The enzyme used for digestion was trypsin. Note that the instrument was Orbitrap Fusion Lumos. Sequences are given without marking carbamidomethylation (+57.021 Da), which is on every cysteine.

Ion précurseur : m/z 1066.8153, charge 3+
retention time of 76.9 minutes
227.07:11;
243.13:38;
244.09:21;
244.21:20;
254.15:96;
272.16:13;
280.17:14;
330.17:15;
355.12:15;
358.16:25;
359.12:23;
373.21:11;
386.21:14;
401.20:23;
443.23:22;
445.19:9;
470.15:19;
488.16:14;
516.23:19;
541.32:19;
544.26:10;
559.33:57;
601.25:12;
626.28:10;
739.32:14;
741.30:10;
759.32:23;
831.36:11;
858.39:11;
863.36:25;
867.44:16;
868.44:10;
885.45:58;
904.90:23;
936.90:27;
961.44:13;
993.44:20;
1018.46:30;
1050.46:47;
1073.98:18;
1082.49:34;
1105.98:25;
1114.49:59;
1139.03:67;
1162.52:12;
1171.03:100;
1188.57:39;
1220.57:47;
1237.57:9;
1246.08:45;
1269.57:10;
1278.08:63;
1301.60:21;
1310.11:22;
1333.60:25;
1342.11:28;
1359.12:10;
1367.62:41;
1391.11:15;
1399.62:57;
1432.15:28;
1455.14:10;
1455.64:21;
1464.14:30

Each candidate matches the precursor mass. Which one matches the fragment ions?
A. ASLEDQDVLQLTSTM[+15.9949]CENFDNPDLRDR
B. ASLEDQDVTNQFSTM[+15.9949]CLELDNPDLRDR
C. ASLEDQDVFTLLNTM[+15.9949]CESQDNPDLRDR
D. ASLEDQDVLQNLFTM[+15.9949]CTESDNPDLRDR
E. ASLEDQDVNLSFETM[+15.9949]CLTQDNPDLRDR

D = ASLEDQDVLQNLFTM[+15.9949]CTESDNPDLRDR.

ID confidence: very high, 99%
Labelled peaks: 243.13 [internal-LE], 244.09 [internal-DQ], 254.15 [b3-H2O], 272.16 [b3], 280.17 [y4++], 330.17 [internal-SLE], 358.16 [internal-LED], 359.12 [internal-DQD], 373.21 [a4], 386.21 [y6++], 401.20 [b4], 443.23 [y7++], 445.19 [internal-SLED], 488.16 [internal-EDQD], 516.23 [b5], 541.32 [y4-H2O], 544.26 [y9++], 559.33 [y4], 626.28 [b6-H2O], 739.32 [y12++], 741.30 [b7-H2O], 759.32 [b7], 831.36 [y14-CH4SO++], 858.39 [b8], 863.36 [y14++], 867.44 [y7-H2O], 868.44 [y7-NH3], 885.45 [y7], 904.90 [y15-CH4SO++], 936.90 [y15++], 961.44 [y16-CH4SO++], 993.44 [y16++], 1018.46 [y17-CH4SO++], 1050.46 [y17++], 1082.49 [b10-NH3], 1105.98 [y18-NH3++], 1114.49 [y18++], 1139.03 [y19-CH4SO++], 1162.52 [y19-NH3++], 1171.03 [y19++], 1188.57 [y20-CH4SO++], 1220.57 [y20++], 1246.08 [y21-CH4SO++], 1269.57 [y21-NH3++], 1278.08 [y21++], 1310.11 [y22-CH4SO++], 1333.60 [y22-NH3++], 1342.11 [y22++], 1367.62 [y23-CH4SO++], 1391.11 [y23-NH3++], 1399.62 [y23++], 1432.15 [y24-CH4SO++], 1455.14 [b25++], 1455.64 [y24-NH3++], 1464.14 [y24++]